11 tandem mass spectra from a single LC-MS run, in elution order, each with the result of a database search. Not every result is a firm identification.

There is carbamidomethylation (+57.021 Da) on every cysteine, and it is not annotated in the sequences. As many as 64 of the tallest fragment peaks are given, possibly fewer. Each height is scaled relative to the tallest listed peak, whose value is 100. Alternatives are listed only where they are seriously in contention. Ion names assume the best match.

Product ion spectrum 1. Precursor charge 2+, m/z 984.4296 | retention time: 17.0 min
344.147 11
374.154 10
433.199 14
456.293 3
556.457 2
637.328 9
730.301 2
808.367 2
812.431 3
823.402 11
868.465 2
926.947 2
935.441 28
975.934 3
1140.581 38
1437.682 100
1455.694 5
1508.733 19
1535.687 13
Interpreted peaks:
ion	m/z
y4	456.293
y9	812.431
y13	1140.581
y16	1535.687
b4	433.199
y16-H3PO4	1437.682
y17-H3PO4	1508.733
y18-H3PO4 2+	823.402
b3-H2O	344.147
b7-H3PO4	730.301
prec-H3PO4 2+	935.441
prec-NH3 2+	975.934
Likeliest peptide: SHHAPMS[Phospho]PGSSGGGGQPLAR 90%
Chemical formula: C77H123N28O29PS
Measured neutral mass: 1966.845 Da

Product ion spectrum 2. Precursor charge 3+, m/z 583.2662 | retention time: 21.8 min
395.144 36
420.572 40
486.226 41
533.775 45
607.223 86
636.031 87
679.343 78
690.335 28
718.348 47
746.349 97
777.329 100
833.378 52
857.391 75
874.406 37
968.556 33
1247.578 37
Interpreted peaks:
ion	m/z
y6	746.349
y7	874.406
b3	395.144
b5	607.223
b7	777.329
Likeliest peptide: ARS[Phospho]PDLGPQEQMNPK 90%
Chemical formula: C69H115N22O27PS
Measured neutral mass: 1746.777 Da

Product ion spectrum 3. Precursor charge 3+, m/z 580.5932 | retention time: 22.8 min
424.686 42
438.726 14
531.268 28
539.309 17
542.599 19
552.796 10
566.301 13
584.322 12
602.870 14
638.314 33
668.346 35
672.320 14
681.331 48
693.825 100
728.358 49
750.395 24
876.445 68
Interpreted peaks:
ion	m/z
y4	539.309
y5	668.346
y7	876.445
y7 2+	438.726
y11 2+	638.314
y13-H3PO4 2+	728.358
Likeliest peptide: WPT[Phospho]GDNIHAEHQVR 90%
Chemical formula: C72H107N24O25P
Measured neutral mass: 1738.758 Da

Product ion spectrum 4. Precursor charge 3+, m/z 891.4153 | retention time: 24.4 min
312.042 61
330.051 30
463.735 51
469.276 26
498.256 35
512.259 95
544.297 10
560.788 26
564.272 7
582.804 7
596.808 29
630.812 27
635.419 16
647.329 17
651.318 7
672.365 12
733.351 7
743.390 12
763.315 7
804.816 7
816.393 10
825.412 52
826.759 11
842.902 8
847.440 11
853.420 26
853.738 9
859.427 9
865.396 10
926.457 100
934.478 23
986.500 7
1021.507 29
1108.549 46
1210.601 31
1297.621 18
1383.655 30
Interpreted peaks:
ion	m/z
y6	647.329
y8	847.440
y9	934.478
y10	1021.507
y11	1108.549
y14	1383.655
b5	544.297
b6	672.365
b7	743.390
y17-NH3 2+	816.393
b10-H3PO4	926.457
b10-H3PO4 2+	463.735
b11-H3PO4 2+	512.259
b12-H3PO4 2+	560.788
Likeliest peptide: GVHIHQAGGS[Phospho]PPASSTSSSSLTNDVAK 98%
Chemical formula: C107H175N34O44P
Measured neutral mass: 2671.224 Da

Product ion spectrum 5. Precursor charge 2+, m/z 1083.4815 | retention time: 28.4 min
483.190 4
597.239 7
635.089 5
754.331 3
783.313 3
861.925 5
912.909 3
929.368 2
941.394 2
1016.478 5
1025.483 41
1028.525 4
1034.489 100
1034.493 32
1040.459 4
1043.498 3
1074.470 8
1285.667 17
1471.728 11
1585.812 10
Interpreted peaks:
ion	m/z
y6	754.331
b6	483.190
b7	597.239
b8	783.313
b10	941.394
b11	1040.459
y9-H3PO4	1028.525
y12-H3PO4	1285.667
y13-H3PO4	1471.728
y14-H3PO4	1585.812
y15-H3PO4 2+	861.925
b18-H3PO4 2+	912.909
prec-H3PO4 2+	1034.489
prec-H2O 2+	1074.470
Likeliest peptide: GGSGSHNWGTVKDELTES[Phospho]PK 80%; or GGSGSHNWGTVKDELT[Phospho]ESPK 10%
Measured neutral mass: 2164.948 Da

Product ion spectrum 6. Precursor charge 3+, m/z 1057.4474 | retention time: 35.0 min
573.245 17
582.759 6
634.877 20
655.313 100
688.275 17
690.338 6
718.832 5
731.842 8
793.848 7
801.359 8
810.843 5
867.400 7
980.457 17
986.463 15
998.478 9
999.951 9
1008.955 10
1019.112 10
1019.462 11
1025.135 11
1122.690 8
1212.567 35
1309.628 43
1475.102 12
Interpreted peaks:
ion	m/z
y4	573.245
y5	688.275
y6	801.359
y10	1212.567
y11	1309.628
y11 2+	655.313
b10-H3PO4	998.478
Likeliest peptide: STLESEKPGS[Phospho]PEAAETS[Phospho]PPSNIIDHCEK 30%; or STLES[Phospho]EKPGSPEAAETS[Phospho]PPSNIIDHCEK 10%; or S[Phospho]TLESEKPGSPEAAETS[Phospho]PPSNIIDHCEK 10%; or ST[Phospho]LESEKPGSPEAAETS[Phospho]PPSNIIDHCEK 5%
Measured neutral mass: 3169.320 Da

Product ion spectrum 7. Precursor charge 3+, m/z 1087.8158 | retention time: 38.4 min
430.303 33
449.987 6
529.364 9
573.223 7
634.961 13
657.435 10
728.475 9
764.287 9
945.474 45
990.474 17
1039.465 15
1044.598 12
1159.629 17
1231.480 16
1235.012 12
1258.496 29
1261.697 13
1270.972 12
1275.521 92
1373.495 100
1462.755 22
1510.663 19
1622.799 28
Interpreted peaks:
ion	m/z
y4	430.303
y5	529.364
y6	657.435
y7	728.475
y10	1044.598
y11	1159.629
b13	1373.495
b15 2+	764.287
b13-H3PO4	1275.521
b24-H2O 2+	1258.496
Likeliest peptide: S[Phospho]QQSSGRTSGSDDPGICSNTDSTQAQVLLGK 25%; or SQQS[Phospho]SGRTSGSDDPGICSNTDSTQAQVLLGK 15%; or SQQSS[Phospho]GRTSGSDDPGICSNTDSTQAQVLLGK 15%; or SQQSSGRTSGS[Phospho]DDPGICSNTDSTQAQVLLGK 15%
Measured neutral mass: 3260.426 Da

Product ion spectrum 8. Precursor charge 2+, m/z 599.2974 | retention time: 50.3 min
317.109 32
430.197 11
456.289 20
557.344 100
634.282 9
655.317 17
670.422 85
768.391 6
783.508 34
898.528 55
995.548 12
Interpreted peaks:
ion	m/z
y5	655.317
y6	768.391
b3	317.109
b4	430.197
y4-H3PO4	456.289
y5-H3PO4	557.344
y6-H3PO4	670.422
y7-H3PO4	783.508
y8-H3PO4	898.528
Likeliest peptide: NSDLLTVLS[Phospho]R 95%; or NSDLLT[Phospho]VLSR 5%
Chemical formula: C47H85N14O20P
Measured neutral mass: 1196.580 Da

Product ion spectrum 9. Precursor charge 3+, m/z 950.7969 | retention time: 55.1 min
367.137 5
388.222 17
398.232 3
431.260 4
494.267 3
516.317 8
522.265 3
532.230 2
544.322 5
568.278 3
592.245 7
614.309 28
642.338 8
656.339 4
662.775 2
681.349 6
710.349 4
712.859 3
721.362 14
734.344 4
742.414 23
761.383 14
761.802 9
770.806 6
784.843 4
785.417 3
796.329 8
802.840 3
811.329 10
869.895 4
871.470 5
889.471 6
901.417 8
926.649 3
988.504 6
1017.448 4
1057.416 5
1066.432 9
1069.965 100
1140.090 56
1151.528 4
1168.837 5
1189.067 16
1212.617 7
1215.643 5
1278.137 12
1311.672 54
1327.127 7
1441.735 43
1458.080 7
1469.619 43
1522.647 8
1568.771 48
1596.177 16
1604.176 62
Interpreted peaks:
ion	m/z
y4	388.222
y6	614.309
y7	761.383
y9	988.504
y11	1215.643
y13	1441.735
y13 2+	721.362
b9	871.470
y13-NH3 2+	712.859
y20-NH3 2+	1017.448
b14-H3PO4	1212.617
b15-H3PO4	1311.672
b15-H3PO4 2+	656.339
Likeliest peptide: KVVGSMPTAGS[Phospho]AGSVPENLNLFPEPGSK 45%; or KVVGSMPTAGSAGS[Phospho]VPENLNLFPEPGSK 35%; or KVVGS[Phospho]MPTAGSAGSVPENLNLFPEPGSK 5%
Measured neutral mass: 2849.369 Da

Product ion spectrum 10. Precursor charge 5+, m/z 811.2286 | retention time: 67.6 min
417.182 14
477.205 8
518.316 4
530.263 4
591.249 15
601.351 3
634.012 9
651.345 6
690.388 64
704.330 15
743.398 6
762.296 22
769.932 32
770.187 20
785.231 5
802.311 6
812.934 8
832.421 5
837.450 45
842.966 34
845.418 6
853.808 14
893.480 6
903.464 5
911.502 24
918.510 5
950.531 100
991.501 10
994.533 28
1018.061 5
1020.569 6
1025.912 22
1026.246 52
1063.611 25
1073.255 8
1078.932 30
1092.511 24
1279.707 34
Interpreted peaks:
ion	m/z
y5	651.345
y7	837.450
y8	950.531
y9	1063.611
y15 2+	842.966
y16 2+	911.502
y23 2+	1279.707
y28 3+	1025.912
b7-NH3	802.311
y28 3+ isotope	1026.246
Likeliest peptide: QAS[Phospho]PQNLGTPGLLHPQTSPLLHSLVGQHILSVQQFTK 45%; or QASPQNLGT[Phospho]PGLLHPQTSPLLHSLVGQHILSVQQFTK 10%
Measured neutral mass: 4051.107 Da

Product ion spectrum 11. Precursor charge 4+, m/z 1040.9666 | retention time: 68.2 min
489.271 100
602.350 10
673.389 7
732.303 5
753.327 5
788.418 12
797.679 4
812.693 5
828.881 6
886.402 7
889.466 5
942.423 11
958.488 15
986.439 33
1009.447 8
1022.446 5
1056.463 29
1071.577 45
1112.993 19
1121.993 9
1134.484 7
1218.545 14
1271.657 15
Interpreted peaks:
ion	m/z
y5	489.271
y6	602.350
y7	673.389
y8	788.418
y9	889.466
b7	942.423
b8	1056.463
b13 2+	828.881
b14 2+	886.402
b16 2+	986.439
y10-H3PO4	958.488
y11-H3PO4	1071.577
Likeliest peptide: FHINWEDNTEKLEDAESS[Phospho]NPNLQSLLS[Phospho]TDALPSASK 35%; or FHINWEDNTEKLEDAES[Phospho]SNPNLQSLLS[Phospho]TDALPSASK 30%; or FHINWEDNTEKLEDAESSNPNLQS[Phospho]LLS[Phospho]TDALPSASK 20%
Measured neutral mass: 4159.837 Da

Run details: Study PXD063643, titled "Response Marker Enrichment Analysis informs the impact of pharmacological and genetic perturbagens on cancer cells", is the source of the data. Species sampled: Homo sapiens. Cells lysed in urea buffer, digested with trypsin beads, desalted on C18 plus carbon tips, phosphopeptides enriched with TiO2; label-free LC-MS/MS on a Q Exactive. Experimental condition: strain: MV4-11; material: acute myeloid leukaemia cell line cells; health: acute myeloid leukaemia; extract: phosphopeptide enrichment (TiO2). Proteins were cut into peptides with trypsin. Measured on Q Exactive.